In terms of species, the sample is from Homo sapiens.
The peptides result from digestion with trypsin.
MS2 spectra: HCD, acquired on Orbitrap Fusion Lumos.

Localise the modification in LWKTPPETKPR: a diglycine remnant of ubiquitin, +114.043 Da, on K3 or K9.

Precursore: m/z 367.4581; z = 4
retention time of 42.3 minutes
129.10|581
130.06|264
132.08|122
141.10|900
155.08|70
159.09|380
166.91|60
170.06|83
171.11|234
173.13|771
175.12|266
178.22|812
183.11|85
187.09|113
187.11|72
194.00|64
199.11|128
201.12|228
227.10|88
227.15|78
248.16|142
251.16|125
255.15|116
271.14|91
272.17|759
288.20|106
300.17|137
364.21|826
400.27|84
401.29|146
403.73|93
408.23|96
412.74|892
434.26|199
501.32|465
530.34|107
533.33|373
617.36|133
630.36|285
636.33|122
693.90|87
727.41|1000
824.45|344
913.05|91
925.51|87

The fragment evidence, y6^2 at 364.21, y7^2 at 412.74 and y6 at 727.41, agrees with K3 but not with K9. Site: K3. Peptide: LWK(+114.04)TPPETKPR.

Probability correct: 99%
Fragment ions:
ion	m/z
W immonium	159.09
int(TP-28)	171.11
y1	175.12
int(TP)	199.11
int(PE)	227.10
y4^2	251.16
y2-17	255.15
y2	272.17
b2	300.17
y6^2	364.21
y3	400.27
y7-18^2	403.73
y7^2	412.74
y4	501.32
y5	630.36
y6	727.41
y8	925.51